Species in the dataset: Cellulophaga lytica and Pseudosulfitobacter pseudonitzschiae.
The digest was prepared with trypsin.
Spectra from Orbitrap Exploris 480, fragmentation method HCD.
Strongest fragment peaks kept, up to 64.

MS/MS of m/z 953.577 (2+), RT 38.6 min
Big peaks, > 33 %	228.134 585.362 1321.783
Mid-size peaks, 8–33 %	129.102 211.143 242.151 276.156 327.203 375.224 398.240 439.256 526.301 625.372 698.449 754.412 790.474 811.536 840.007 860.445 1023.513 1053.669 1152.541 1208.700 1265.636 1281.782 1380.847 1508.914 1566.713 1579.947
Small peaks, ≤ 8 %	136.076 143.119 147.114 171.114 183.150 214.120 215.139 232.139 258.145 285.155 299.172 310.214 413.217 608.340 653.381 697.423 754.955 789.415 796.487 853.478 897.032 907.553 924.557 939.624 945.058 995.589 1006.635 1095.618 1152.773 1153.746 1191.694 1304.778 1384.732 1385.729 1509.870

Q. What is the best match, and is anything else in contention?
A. INVAQVEVNKLIPLVEK - very strong, 99%

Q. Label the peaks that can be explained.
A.
147.114	y1
276.156	y2
375.224	y3
585.362	y5
698.449	y6
811.536	y7
939.624	y8
1053.669	y9
1281.782	y11
1380.847	y12
1508.914	y13
754.955	y13 2+
1579.947	y14
790.474	y14 2+
840.007	y15 2+
897.032	y16 2+
228.134	b2
327.203	b3
398.240	b4
526.301	b5
625.372	b6
754.412	b7
853.478	b8
1095.618	b10
1208.700	b11
1321.783	b12
129.102	y1-H2O
258.145	y2-H2O
608.340	b6-NH3
945.058	precursor-NH3 2+
143.119	internal VA-CO
171.114	internal VA
183.150	internal IP-CO
211.143	internal IP
214.120	internal NV
285.155	internal NVA
299.172	internal VAQ
310.214	internal PLV
413.217	internal NVAQ
439.256	internal PLVE

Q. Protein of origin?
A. Efflux transporter, RND family, MFP subunit (Celly_2349, F0RGW4, Cellulophaga lytica), residues 110 to 126.

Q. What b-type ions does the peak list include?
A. b2, b3, b4, b5, b6, b7, b8, b10, b11 and b12.

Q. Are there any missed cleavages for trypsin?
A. The missed-cleavage count is 1, with no cut after K10.

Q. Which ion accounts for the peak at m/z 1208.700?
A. For m/z 1208.700, the assignment is b11: the first 11 residues (INVAQVEVNKL), charge 1+.